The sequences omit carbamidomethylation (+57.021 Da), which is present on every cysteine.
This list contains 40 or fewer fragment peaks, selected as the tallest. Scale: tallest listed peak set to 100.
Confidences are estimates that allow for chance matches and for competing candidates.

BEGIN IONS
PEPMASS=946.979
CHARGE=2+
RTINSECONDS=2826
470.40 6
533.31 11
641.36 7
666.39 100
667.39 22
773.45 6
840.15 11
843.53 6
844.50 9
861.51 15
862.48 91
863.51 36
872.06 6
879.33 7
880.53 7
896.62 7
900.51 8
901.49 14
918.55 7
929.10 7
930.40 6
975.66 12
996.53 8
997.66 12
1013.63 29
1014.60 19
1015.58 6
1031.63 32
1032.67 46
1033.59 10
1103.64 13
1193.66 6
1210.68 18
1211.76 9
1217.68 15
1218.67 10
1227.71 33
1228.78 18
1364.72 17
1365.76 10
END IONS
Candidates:
1. TLNAEFNAGLPVPVQHAD (near certain, 99%)
Modifications: none | Calculated monoisotopic mass: 1891.9428 Da | Bond coverage: 11 of 17 | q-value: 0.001 | Taxon: Acanthamoeba castellanii | Precursor neutral mass: 1891.943 Da | Termini: one end was not made by the enzyme
Interpreted peaks:
666.39  y6
862.48  y8
1032.67  y10
863.51  y8 isotope
1227.71  b12
1031.63  b10
1013.63  b10-18
667.39  y6 isotope
1228.78  b12 isotope
1210.68  b12-17
1364.72  y13
1217.68  y12
861.51  b8
901.49  b9-17
1103.64  y11
975.66  y9
840.15  y16^2
1365.76  y13 isotope
1218.67  y12 isotope
1033.59  y10 isotope
1211.76  b12-17 isotope
844.50  y8-18 or b8-17
900.51  b9-18
880.53  b17^2
918.55  b9
896.62  y17^2
773.45  b7-17
843.53  b8-18
470.40  y4

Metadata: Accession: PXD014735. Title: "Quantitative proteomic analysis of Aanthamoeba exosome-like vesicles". Sample organism: Acanthamoeba castellanii. Conditions of this sample: strain: ATCC 30010; material: extracellular vesicles from culture supernatant; medium: PYG medium (proteose peptone yeast extract glucose); extract: exosome-like vesicle protein, trypsin digest, desalted. The sample was digested using trypsin. Which instrument and fragmentation? LTQ Orbitrap and CID. Fragment tolerance: 0.5 m/z.